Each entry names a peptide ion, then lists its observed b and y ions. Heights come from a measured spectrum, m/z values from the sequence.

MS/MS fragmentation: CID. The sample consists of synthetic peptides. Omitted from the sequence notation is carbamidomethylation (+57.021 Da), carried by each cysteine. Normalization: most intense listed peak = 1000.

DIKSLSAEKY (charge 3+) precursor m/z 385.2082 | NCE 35
pk 155.592 2 (y2^2)
pk 179.110 1 (b3^2)
pk 182.081 23 (y1)
pk 220.113 5 (y3^2)
pk 222.626 9 (b4^2)
pk 229.118 148 (b2)
pk 255.632 109 (y4^2)
pk 279.168 17 (b5^2)
pk 310.176 22 (y2)
pk 322.684 112 (b6^2)
pk 355.690 18 (y6^2)
pk 357.213 20 (b3)
pk 358.203 23 (b7^2)
pk 399.206 9 (y7^2)
pk 439.219 185 (y3)
pk 444.245 20 (b4)
pk 463.253 1000 (y8^2)
pk 486.772 23 (b9^2)
pk 510.256 293 (y4)
pk 519.795 10 (y9^2)
pk 557.329 129 (b5)
pk 597.288 103 (y5)
pk 644.361 50 (b6)
pk 710.372 1 (y6)
pk 715.398 4 (b7)
pk 797.404 3 (y7)
pk 844.441 4 (b8)

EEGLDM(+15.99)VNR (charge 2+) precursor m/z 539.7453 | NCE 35
pk 175.119 97 (y1)
pk 259.092 49 (b2)
pk 268.136 2 (y4^2)
pk 289.162 472 (y2)
pk 316.114 13 (b3)
pk 325.650 20 (y5^2)
pk 382.192 63 (y6^2)
pk 388.230 305 (y3)
pk 410.703 700 (y7^2)
pk 429.198 28 (b4)
pk 475.224 13 (y8^2)
pk 535.266 51 (y4)
pk 544.225 1 (b5)
pk 650.293 1000 (y5)
pk 691.260 10 (b6)
pk 763.377 29 (y6)
pk 790.329 24 (b7)
pk 820.398 257 (y7)
pk 904.372 14 (b8)
pk 949.441 2 (y8)

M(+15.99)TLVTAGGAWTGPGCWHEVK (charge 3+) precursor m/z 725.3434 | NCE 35
pk 246.181 10 (y2)
pk 249.090 161 (b2)
pk 362.174 125 (b3)
pk 429.700 49 (y6^2)
pk 458.211 27 (y7^2)
pk 461.243 100 (b4)
pk 506.737 86 (y8^2)
pk 512.283 43 (y4)
pk 535.248 116 (y9^2)
pk 562.291 13 (b5)
pk 585.772 86 (y10^2)
pk 633.328 124 (b6)
pk 678.811 153 (y11^2)
pk 690.349 142 (b7)
pk 698.362 191 (y5)
pk 742.841 73 (y13^2)
pk 747.371 72 (b8)
pk 771.351 322 (y14^2)
pk 806.870 275 (y15^2)
pk 818.408 62 (b9)
pk 857.394 995 (y16^2)
pk 858.393 127 (y6)
pk 900.403 70 (b17^2)
pk 906.928 1000 (y17^2)
pk 915.414 49 (y7)
pk 963.470 648 (y18^2)
pk 964.925 71 (b18^2)
pk 1004.487 97 (b10)
pk 1012.467 66 (y8)
pk 1013.994 105 (y19^2)
pk 1069.488 53 (y9)
pk 1105.535 10 (b11)
pk 1162.556 10 (b12)
pk 1170.536 48 (y10)
pk 1259.609 7 (b13)

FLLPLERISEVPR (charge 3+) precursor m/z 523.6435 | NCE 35
pk 175.119 1 (y1)
pk 186.124 1 (y3^2)
pk 261.160 351 (b2)
pk 272.172 3 (y2)
pk 294.161 2 (y5^2)
pk 371.240 16 (y3)
pk 374.244 171 (b3)
pk 428.754 10 (y7^2)
pk 435.266 6 (b7^2)
pk 471.297 2 (b4)
pk 491.808 17 (b8^2)
pk 493.275 12 (y8^2)
pk 500.283 9 (y4)
pk 535.324 2 (b9^2)
pk 549.817 15 (y9^2)
pk 584.381 2 (b5)
pk 587.315 15 (y5)
pk 598.343 840 (y10^2)
pk 649.379 3 (b11^2)
pk 654.885 1000 (y11^2)
pk 700.399 3 (y6)
pk 711.427 43 (y12^2)
pk 713.423 2 (b6)
pk 856.500 1 (y7)
pk 869.524 1 (b7)
pk 982.608 1 (b8)
pk 1198.683 1 (b10)

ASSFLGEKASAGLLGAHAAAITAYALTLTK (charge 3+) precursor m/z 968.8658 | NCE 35
pk 288.192 9 (y5^2)
pk 361.245 45 (y3)
pk 393.177 24 (b4)
pk 405.242 7 (y7^2)
pk 446.232 16 (b9^2)
pk 462.292 117 (y4)
pk 491.284 13 (y9^2)
pk 506.261 60 (b5)
pk 525.267 32 (b11^2)
pk 547.826 22 (y10^2)
pk 553.777 17 (b12^2)
pk 563.282 36 (b6)
pk 575.376 62 (y5)
pk 583.345 29 (y11^2)
pk 610.320 39 (b13^2)
pk 646.413 151 (y6)
pk 654.382 30 (y13^2)
pk 692.325 117 (b7)
pk 695.372 27 (b15^2)
pk 722.912 346 (y14^2)
pk 730.891 49 (b16^2)
pk 758.430 80 (y15^2)
pk 786.941 233 (y16^2)
pk 799.420 756 (b17^2)
pk 809.477 276 (y7)
pk 820.420 218 (b8)
pk 834.939 1000 (b18^2)
pk 843.483 99 (y17^2)
pk 870.457 708 (b19^2)
pk 880.514 395 (y8)
pk 891.457 258 (b9)
pk 905.976 389 (b20^2)
pk 962.518 28 (b21^2)
pk 964.054 4 (y20^2)
pk 978.489 114 (b10)
pk 981.562 484 (y9)
pk 1013.042 128 (b22^2)
pk 1043.089 294 (y22^2)
pk 1049.526 224 (b11)
pk 1094.646 496 (y10)
pk 1107.136 250 (y23^2)
pk 1165.611 812 (b25^2)
pk 1165.683 812 (y11)
pk 1219.632 114 (b13)
pk 1236.720 772 (y12)
pk 1256.710 63 (y26^2)
pk 1272.677 125 (b27^2)
pk 1307.757 565 (y13)
pk 1329.219 53 (b28^2)
pk 1330.245 151 (y27^2)
pk 1332.716 243 (b14)
pk 1389.737 93 (b15)
pk 1444.816 164 (y14)
pk 1460.774 238 (b16)
pk 1515.853 15 (y15)
pk 1572.874 87 (y16)
pk 1597.833 27 (b17)
pk 1668.870 11 (b18)
pk 1739.907 13 (b19)

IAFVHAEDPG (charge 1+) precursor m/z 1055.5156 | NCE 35
pk 332.197 1 (b3)
pk 431.265 4 (b4)
pk 568.324 64 (b5)
pk 625.258 55 (y6)
pk 639.361 102 (b6)
pk 724.326 13 (y7)
pk 768.404 162 (b7)
pk 871.394 16 (y8)
pk 883.431 1000 (b8)
pk 942.432 4 (y9)
pk 980.484 41 (b9)

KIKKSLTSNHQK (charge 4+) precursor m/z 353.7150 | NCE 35
pk 147.113 44 (y1)
pk 166.797 4 (b4^3)
pk 185.644 8 (b3^2)
pk 195.808 5 (b5^3)
pk 206.619 90 (y3^2)
pk 238.789 16 (y6^3)
pk 242.186 159 (b2)
pk 249.692 327 (b4^2)
pk 263.640 26 (y4^2)
pk 275.171 1000 (y2)
pk 276.484 115 (y7^3)
pk 293.208 107 (b5^2)
pk 296.196 15 (b8^3)
pk 307.156 98 (y5^2)
pk 348.193 32 (y9^3)
pk 357.680 143 (y6^2)
pk 370.281 128 (b3)
pk 379.896 90 (b10^3)
pk 390.891 103 (y10^3)
pk 400.274 14 (b7^2)
pk 412.230 59 (y3)
pk 414.222 163 (y7^2)
pk 428.586 922 (y11^3)
pk 443.790 78 (b8^2)
pk 457.738 506 (y8^2)
pk 498.376 34 (b4)
pk 500.811 30 (b9^2)
pk 521.786 107 (y9^2)
pk 526.273 42 (y4)
pk 569.341 19 (b10^2)
pk 585.833 19 (y10^2)
pk 613.305 48 (y5)
pk 698.492 8 (b6)
pk 714.353 55 (y6)